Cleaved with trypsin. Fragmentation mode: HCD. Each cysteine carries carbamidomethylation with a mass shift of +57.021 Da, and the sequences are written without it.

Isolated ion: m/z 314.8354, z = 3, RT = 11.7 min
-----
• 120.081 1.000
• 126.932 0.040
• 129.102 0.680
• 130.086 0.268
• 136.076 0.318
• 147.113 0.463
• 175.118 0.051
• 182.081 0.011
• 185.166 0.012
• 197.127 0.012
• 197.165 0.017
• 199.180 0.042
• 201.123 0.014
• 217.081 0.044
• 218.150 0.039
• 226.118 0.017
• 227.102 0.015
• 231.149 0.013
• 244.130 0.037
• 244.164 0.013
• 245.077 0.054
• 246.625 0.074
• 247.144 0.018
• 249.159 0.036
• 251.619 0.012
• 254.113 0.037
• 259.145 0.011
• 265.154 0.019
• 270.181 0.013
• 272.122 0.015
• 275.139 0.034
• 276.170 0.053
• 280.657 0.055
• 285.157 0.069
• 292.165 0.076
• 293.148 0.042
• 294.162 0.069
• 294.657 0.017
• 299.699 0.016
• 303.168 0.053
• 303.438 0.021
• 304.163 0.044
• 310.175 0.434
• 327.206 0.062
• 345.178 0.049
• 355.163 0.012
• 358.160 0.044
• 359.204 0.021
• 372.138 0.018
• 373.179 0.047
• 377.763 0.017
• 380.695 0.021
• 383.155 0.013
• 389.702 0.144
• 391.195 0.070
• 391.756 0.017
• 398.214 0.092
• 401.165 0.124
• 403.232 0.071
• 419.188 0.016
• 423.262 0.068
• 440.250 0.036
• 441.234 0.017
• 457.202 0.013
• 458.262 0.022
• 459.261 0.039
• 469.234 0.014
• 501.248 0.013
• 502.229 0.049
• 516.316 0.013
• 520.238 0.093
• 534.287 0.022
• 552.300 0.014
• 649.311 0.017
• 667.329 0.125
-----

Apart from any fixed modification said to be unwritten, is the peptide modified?
No.

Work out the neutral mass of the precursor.
941.484 Da, the result of (m/z minus 1.00728) times 3.

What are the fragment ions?
147.113 y1; 310.175 y2; 423.262 y3; 552.300 y4; 667.329 y5; 398.214 y6++; 276.170 b2; 391.195 b3; 520.238 b4; 129.102 y1-H2O; 130.086 y1-NH3; 292.165 y2-H2O; 293.148 y2-NH3; 534.287 y4-H2O; 649.311 y5-H2O; 389.702 y6-NH3++; 259.145 b2-NH3; 502.229 b4-H2O; 251.619 b4-H2O++; 217.081 int DE-CO; 244.130 int KD; 245.077 int DE; 358.160 int DEL; 120.081 immonium F; 136.076 immonium Y

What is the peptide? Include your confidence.
  FKDELYK (99%)